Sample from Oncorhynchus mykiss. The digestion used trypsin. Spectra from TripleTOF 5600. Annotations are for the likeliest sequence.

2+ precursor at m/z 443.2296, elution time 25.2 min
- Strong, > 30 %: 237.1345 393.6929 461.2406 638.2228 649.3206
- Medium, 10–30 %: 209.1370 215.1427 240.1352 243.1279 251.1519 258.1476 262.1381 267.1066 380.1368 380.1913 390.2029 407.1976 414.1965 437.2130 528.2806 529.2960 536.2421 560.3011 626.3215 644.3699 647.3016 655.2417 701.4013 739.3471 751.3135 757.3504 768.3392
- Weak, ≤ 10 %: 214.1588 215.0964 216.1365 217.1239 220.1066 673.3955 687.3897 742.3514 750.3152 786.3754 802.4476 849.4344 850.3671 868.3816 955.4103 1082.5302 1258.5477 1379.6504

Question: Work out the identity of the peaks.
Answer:
209.1370 → a2
237.1345 → b2
240.1352 → b4^2
258.1476 → y2-H2O
380.1913 → HLE internal
393.6929 → y6^2
407.1976 → y3
536.2421 → y4
649.3206 → y5
739.3471 → b6
786.3754 → y6

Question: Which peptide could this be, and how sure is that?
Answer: VHLEMEK
Assignment confidence: 95%

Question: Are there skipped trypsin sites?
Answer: None present.

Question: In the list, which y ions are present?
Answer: y3, y4, y5 and y6.

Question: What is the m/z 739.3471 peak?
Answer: m/z 739.3471 is labelled b6, which refers to the first 6 residues (VHLEME), charge 1+.